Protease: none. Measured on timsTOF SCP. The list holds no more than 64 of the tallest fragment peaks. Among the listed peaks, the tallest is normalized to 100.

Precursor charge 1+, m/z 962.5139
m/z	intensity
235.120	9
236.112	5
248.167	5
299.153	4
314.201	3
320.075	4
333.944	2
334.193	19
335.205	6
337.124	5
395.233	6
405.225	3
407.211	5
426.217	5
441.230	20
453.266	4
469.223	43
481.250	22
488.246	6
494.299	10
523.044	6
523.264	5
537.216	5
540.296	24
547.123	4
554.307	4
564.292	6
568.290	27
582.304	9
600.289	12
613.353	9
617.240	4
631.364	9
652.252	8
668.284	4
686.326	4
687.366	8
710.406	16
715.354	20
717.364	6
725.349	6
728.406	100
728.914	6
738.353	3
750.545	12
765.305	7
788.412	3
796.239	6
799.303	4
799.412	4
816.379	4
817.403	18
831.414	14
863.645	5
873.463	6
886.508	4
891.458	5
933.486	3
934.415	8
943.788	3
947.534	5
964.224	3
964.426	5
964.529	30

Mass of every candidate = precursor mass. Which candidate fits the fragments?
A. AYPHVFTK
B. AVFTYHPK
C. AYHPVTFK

AYPHVFTK, choice A. Looking at matched b and y ions, we get 10 for A, 3 for B and 7 for C.

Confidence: 99%
Assigned peaks: 248.167 y_2, 395.233 y_3, 494.299 y_4, 631.364 y_5, 728.406 y_6, 891.458 y_7, 469.223 b_4, 568.290 b_5, 715.354 b_6, 816.379 b_7, 613.353 y_5-H2O, 710.406 y_6-H2O, 873.463 y_7-H2O, 441.230 a_4, 540.296 a_5, 687.366 a_6, 788.412 a_7, 235.120 int(PH), 334.193 int(PHV), 481.250 int(PHVF), 582.304 int(PHVFT)